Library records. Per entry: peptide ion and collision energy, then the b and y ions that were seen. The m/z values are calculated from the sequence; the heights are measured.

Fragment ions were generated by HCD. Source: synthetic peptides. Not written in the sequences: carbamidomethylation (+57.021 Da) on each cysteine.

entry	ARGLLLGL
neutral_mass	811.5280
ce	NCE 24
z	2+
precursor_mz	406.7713
132.102:25 [y1]
189.123:63 [y2]
302.207:9 [y3]
312.713:2 [b6 2+]
341.224:3 [b7 2+]
398.251:4 [b4]
511.335:35 [b5]
624.419:100 [b6]
681.441:55 [b7]
//

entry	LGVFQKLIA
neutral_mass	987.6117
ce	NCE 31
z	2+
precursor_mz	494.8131
171.113:32 [b2]
203.139:23 [y2]
270.181:24 [b3]
337.205:4 [b6 2+]
360.226:7 [y6 2+]
393.747:10 [b7 2+]
409.760:1 [y7 2+]
417.250:4 [b4]
444.318:22 [y4]
545.308:12 [b5]
572.377:20 [y5]
673.403:44 [b6]
719.445:33 [y6]
786.487:100 [b7]
818.513:4 [y7]
875.535:16 [y8]
899.571:5 [b8]
//

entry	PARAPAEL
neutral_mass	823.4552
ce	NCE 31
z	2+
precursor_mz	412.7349
132.102:58 [y1]
169.097:6 [b2]
198.621:8 [b4 2+]
247.148:20 [b5 2+]
261.145:2 [y2]
282.666:35 [b6 2+]
325.198:19 [b3]
347.188:24 [b7 2+]
396.235:29 [b4]
429.234:3 [y4]
493.288:3 [b5]
564.325:100 [b6]
656.373:6 [y6]
693.368:90 [b7]
727.410:26 [y7]
//